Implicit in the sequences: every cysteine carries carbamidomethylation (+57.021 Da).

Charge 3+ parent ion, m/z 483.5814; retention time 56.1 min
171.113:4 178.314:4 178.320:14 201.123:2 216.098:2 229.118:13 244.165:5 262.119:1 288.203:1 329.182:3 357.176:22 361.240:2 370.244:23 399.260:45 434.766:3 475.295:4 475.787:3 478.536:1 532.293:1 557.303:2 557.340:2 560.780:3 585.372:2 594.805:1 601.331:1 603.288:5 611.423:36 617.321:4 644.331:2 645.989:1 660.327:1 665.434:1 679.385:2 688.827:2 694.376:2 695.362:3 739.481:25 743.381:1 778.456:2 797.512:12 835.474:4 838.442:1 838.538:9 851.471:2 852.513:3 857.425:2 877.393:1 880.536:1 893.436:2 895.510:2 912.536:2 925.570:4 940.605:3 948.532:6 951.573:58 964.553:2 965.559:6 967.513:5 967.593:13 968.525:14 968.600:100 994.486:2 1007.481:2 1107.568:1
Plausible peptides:
1. SQLPNWNHLDPK - 0.90
Calculated mass: 1447.7208 Da | Matched intensity: 7% | Backbone bonds with an ion: 10 of 11 | Order not shown by the fragments: S1-Q2
Marked peaks:
216.098,b2
244.165,y2
329.182,b3
557.303,c5
560.780,y9^2+
603.288,b10^2+
617.321,y10^2+
660.327,c11^2+
743.381,c6
857.425,c7
893.436,z7
994.486,c8
1007.481,z8
1107.568,c9

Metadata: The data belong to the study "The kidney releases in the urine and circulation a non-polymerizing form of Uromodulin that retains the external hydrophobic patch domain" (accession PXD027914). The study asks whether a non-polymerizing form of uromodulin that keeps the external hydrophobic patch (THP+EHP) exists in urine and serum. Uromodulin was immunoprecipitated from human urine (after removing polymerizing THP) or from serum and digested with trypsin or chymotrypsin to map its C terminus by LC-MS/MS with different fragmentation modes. Recorded for this sample: organism: Homo sapiens; method: Orbitrap Fusion Lumos, trypsin digest, EThcD. Digestion enzyme: trypsin. Fragmentation used: EThcD.